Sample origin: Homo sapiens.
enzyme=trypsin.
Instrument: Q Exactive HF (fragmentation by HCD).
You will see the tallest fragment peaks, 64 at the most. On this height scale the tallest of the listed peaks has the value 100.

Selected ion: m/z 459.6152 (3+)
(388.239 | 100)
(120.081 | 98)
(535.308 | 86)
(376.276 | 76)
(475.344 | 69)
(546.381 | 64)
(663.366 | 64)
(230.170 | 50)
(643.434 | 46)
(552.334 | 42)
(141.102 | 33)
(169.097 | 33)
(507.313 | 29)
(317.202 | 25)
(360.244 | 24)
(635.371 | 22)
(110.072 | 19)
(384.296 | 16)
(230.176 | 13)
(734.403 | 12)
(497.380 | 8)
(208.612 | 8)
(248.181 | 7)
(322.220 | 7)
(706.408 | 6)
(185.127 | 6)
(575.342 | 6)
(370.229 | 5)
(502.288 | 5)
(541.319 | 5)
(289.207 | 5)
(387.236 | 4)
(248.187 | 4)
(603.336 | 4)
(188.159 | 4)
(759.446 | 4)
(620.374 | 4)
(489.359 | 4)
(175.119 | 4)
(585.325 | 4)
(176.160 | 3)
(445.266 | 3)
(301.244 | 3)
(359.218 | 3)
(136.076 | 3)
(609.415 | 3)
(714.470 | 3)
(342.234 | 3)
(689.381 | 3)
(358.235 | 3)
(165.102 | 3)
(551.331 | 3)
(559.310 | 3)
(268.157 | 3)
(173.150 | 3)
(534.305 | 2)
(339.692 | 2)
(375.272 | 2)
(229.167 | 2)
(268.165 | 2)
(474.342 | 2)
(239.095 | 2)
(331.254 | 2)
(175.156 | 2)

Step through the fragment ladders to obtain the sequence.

The precursor's neutral mass is 1375.824 Da, given m/z 459.6152 and charge 3+.

y ions: C-terminus first, starting mass water plus a proton (19.018):
y1 376.276: +357.258 = K(+229.16)
y2 475.344: +99.068 = V
y3 546.381: +71.037 = A
y4 643.434: +97.053 = P
y5 714.470: +71.036 = A
From the end of the y ladder to the whole peptide (MH+): 662.36 = unidentified residues

b series, reading in from the N-terminus, initial value a proton (1.007):
b1 317.202: +316.195 = S with the terminal +229.16
b2 388.239: +71.037 = A
b3 535.308: +147.069 = F
b4 663.366: +128.058 = Q
b5 734.403: +71.037 = A

The peptide that matches is (tmt)-SAFQAPAVK(tmt), with a calculated mass of 1375.823 Da.

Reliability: 99%
Annotated peaks:
* 376.276 = y1
* 475.344 = y2
* 546.381 = y3
* 643.434 = y4
* 322.220 = y4(2+)
* 714.470 = y5
* 317.202 = b1
* 388.239 = b2
* 535.308 = b3
* 663.366 = b4
* 734.403 = b5
* 370.229 = b2-H2O
* 289.207 = a1
* 360.244 = a2
* 507.313 = a3
* 635.371 = a4
* 706.408 = a5
* 141.102 = int AP-CO
* 169.097 = int AP
* 268.165 = int PAV
* 120.081 = imm(F)
* 230.170 = cleaved tag